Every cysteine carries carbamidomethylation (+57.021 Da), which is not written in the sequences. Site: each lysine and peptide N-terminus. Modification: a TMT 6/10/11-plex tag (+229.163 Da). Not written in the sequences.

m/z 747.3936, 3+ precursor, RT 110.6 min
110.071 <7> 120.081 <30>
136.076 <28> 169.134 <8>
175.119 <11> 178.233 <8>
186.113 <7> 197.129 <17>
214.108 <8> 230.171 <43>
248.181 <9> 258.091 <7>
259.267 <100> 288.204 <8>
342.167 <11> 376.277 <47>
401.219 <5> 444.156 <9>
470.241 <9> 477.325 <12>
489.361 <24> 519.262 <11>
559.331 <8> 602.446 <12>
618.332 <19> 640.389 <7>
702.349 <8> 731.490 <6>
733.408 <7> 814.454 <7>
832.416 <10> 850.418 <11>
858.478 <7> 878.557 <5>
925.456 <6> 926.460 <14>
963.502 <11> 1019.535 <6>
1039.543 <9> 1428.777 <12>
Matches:
1. SSDVPVM[+15.9949]IFSSLITDDLR (0.90)
Modified residues: oxidation on M7
Molecular formula: C95[13C]4H163N22[15N]O33S
Monoisotopic mass: 2239.1609 Da
Mass error: -0.9 ppm
Share of listed intensity explained: 23%
Bond coverage: 6 of 17
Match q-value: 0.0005
Measured neutral mass: 2239.159 Da
Peak labels:
110.071 <7> [?] 120.081 <30> [imm F]
136.076 <28> [?] 169.134 <8> [?]
175.119 <11> [y1] 178.233 <8> [?]
186.113 <7> [?] 197.129 <17> [?]
214.108 <8> [?] 230.171 <43> [whole tag]
248.181 <9> [?] 258.091 <7> [?]
259.267 <100> [?] 288.204 <8> [y2]
342.167 <11> [?] 376.277 <47> [?]
401.219 <5> [?] 444.156 <9> [?]
470.241 <9> [?] 477.325 <12> [?]
489.361 <24> [?] 519.262 <11> [b3]
559.331 <8> [?] 602.446 <12> [?]
618.332 <19> [b4] 640.389 <7> [?]
702.349 <8> [?] 731.490 <6> [?]
733.408 <7> [?] 814.454 <7> [b6]
832.416 <10> [?] 850.418 <11> [?]
858.478 <7> [?] 878.557 <5> [?]
925.456 <6> [?] 926.460 <14> [?]
963.502 <11> [?] 1019.535 <6> [y9]
1039.543 <9> [?] 1428.777 <12> [?]

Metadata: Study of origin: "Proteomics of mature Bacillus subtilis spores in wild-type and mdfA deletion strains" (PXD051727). The sample originates from Bacillus subtilis PY79. Conditions of this sample: strain: PY79; material: mature spores; extract: high pH reversed-phase peptide fraction; fraction: 4. Enzymatic digestion was performed using trypsin. Instrument = Orbitrap Fusion.